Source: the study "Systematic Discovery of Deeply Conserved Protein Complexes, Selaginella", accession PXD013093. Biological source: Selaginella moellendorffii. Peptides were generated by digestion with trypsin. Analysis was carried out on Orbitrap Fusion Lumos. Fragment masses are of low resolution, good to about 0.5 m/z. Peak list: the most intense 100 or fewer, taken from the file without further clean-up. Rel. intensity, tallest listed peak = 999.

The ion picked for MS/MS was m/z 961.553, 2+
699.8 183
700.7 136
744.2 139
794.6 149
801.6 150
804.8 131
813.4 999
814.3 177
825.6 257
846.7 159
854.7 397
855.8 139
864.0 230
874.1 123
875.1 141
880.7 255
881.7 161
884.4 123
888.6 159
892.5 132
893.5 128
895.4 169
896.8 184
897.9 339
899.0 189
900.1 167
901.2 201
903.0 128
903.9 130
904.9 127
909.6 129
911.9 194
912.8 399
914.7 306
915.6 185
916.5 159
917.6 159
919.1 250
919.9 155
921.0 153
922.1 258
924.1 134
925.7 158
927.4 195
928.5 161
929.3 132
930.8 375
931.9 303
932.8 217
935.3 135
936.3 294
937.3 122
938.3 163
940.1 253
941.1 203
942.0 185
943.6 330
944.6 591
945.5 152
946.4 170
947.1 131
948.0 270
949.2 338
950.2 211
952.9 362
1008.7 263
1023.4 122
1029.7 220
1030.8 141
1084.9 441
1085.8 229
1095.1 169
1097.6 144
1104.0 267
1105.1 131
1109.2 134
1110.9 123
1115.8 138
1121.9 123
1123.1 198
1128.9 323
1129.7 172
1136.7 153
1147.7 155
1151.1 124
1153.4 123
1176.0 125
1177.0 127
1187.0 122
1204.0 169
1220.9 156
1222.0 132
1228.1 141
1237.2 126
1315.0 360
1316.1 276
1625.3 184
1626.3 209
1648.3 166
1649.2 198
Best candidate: VPTPNVSVVDLVVNVDKK [very strong, 99%]
Mods: none; Formula: C86H148N22O27; Matched intensity: 22%; Bonds covered: 8 of 17; Measured neutral mass: 1921.091 Da
Matched peaks:
| m/z | ion |
|---|---|
| 794.6 | b8 |
| 801.6 | y7 |
| 813.4 | y15(2+) |
| 914.7 | y8 |
| 915.6 | y8 iso1 |
| 952.9 | prec-H2O(2+) |
| 1008.7 | b10 |
| 1029.7 | y9 |
| 1030.8 | y9 iso1 |
| 1121.9 | b11 |
| 1128.9 | y10 |
| 1129.7 | y10 iso1 |
| 1220.9 | b12 |
| 1222.0 | b12 iso1 |
| 1228.1 | y11 |
| 1315.0 | y12 |
| 1316.1 | y12 iso1 |